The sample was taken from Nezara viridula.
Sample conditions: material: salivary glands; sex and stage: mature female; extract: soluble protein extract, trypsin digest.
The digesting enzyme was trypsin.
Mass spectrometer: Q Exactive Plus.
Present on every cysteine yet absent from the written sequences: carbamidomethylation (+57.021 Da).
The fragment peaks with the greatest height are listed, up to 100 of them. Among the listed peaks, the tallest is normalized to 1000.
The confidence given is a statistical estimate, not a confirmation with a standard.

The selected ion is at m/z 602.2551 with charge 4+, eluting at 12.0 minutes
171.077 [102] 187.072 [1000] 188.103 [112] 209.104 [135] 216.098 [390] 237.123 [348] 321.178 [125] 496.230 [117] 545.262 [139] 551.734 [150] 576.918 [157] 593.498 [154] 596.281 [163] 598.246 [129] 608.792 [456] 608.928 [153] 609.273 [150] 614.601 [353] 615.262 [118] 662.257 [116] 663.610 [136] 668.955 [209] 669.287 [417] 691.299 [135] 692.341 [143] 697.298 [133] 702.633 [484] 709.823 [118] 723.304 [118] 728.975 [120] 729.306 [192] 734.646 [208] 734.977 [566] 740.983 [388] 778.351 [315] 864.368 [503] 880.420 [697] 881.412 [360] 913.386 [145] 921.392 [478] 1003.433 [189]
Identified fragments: 321.18 y3 +SSK, 692.34 y6 +FSH, 880.42 y8 +ST, 608.79 y11++ +AHQ, 709.82 y13++ +SD, 778.35 y14++ +H, 864.37 y16++ +GD, 921.39 y17++ +N, 614.60 y17+++, 668.96 y18+++ +Y, 702.63 y19+++ +T, 187.07 b2 +GE, 496.23 y9-NH3++, 188.10 internal NT-CO, 209.10 internal AH, 216.10 internal NT, 669.29 y18+++ 13C
Candidate: GENTYNGDHSDAHQSTFSHSSK 99%
Monoisotopic mass: 2404.9905 Da
Mass error: +0.3 ppm
Explained intensity: 57%
Bond coverage: 11 of 21
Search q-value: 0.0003
From protein: Class II aldolase/adducin N-terminal domain-containing protein (NEZAVI_LOCUS7569, A0A9P0H9I8)
Organism: Nezara viridula
Order not shown by the fragments: G1-E2, G7-D8, S10-D11, A12-Q14, S15-T16, F17-H19, S20-K22